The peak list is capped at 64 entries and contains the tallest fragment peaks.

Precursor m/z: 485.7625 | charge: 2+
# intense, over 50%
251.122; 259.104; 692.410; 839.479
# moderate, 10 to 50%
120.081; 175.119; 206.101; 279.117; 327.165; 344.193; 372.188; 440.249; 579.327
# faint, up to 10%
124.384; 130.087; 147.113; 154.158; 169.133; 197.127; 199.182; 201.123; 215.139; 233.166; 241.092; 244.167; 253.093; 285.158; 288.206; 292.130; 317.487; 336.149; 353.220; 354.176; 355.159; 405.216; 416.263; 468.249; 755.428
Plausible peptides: {"MFLYQLR": "very high, 99%"}
Formula: C46H71N11O10S; Calculated mass: 969.5106 Da; Precursor error: -0.2 ppm; Share of listed intensity explained: 59%; Measured neutral mass: 969.510 Da; Order not shown by the fragments: none
Labelled peaks: [(692.410, "y5"), (251.122, "a2"), (839.479, "y6"), (579.327, "y4"), (279.117, "b2"), (120.081, "immonium F"), (175.119, "y1"), (416.263, "y3"), (292.130, "YQ internal"), (405.216, "LYQ internal"), (288.206, "y2")]

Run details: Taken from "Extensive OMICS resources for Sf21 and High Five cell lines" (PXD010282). Species listed for the study: Spodoptera frugiperda and Trichoplusia ni. Sample conditions: strain: High Five; material: cells; extract: tryptic peptides, high pH reversed-phase prefractionated; method: MaxQuant Andromeda peak list, HCD FTMS. Proteolytic enzyme: trypsin. Fragment m/z values are singly charged equivalents where a charge could be assigned, and as recorded otherwise.